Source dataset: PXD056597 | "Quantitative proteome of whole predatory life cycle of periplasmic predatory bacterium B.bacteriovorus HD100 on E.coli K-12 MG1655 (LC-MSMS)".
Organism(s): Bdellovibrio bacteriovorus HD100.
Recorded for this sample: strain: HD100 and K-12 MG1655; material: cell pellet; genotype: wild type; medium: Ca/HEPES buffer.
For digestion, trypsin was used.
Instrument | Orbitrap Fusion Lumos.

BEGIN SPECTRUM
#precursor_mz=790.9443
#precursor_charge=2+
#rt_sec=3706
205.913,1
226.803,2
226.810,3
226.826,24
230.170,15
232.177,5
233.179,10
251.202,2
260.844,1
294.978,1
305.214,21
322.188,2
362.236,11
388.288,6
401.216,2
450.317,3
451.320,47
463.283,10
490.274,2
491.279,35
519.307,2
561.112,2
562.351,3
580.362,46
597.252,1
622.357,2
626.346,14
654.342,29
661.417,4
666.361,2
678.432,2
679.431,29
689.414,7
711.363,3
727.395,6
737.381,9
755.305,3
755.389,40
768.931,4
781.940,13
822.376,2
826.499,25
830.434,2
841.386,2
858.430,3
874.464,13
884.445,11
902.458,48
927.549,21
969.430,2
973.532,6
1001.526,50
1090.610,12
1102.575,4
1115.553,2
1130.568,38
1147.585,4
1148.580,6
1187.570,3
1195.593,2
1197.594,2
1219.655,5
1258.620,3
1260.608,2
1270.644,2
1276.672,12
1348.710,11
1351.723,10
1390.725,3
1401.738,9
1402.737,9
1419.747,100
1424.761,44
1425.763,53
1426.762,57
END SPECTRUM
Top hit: [TMTpro]-GEYTFVEK[TMTpro]
Est. probability: 0.99
Other possibilities: -
Chemical formula: C61[13C]14H115N11[15N]4O21; Calculated mass: 1579.8743 Da; Precursor mass error: -0.2 ppm; Matched intensity: 55%; Backbone bonds with an ion: 7 of 7; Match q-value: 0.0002; From protein: 2-oxoadipate dioxygenase/decarboxylase (Bd2420, Q6MKH3); Observed mass: 1579.874 Da; Residues the ladder does not order: none
Assigned peaks: {"451.320": "y1", "580.362": "y2", "679.431": "y3", "826.499": "y4", "927.549": "y5", "1090.610": "y6", "1219.655": "y7", "362.236": "b1", "491.279": "b2", "654.342": "b3", "755.389": "b4", "902.458": "b5", "1001.526": "b6", "1130.568": "b7", "562.351": "y2-H2O", "661.417": "y3-H2O", "737.381": "b4-H2O", "884.445": "b5-H2O", "463.283": "a2", "626.346": "a3", "727.395": "a4", "874.464": "a5", "973.532": "a6", "1102.575": "a7", "781.940": "precursor-H2O 2+", "305.214": "intact tag"}